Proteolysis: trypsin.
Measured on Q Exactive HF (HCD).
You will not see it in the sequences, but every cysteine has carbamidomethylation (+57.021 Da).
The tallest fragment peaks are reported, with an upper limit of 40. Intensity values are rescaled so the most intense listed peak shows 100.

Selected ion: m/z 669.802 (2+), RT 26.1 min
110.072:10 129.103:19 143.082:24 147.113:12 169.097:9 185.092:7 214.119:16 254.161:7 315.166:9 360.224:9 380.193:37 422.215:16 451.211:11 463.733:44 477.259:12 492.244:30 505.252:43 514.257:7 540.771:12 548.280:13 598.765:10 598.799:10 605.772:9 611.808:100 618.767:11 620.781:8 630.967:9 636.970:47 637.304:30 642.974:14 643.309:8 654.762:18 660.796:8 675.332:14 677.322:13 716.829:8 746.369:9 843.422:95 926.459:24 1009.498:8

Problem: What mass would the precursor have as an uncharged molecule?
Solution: The m/z less the proton mass (1.00728), all multiplied by 2, is 1337.589 Da.

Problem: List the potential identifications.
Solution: AAATT(ph)PAAEDAAAK, high

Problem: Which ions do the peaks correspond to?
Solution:
129.10  y1-H2O
143.08  b2
147.11  y1
214.12  b3
315.17  b4
360.22  y4
422.22  y9^2
463.73  y10-H3PO4^2
514.26  y11-H3PO4^2
598.77  y12^2
660.80  prec-H2O^2
675.33  y7
746.37  y8
843.42  y9
926.46  y10-H3PO4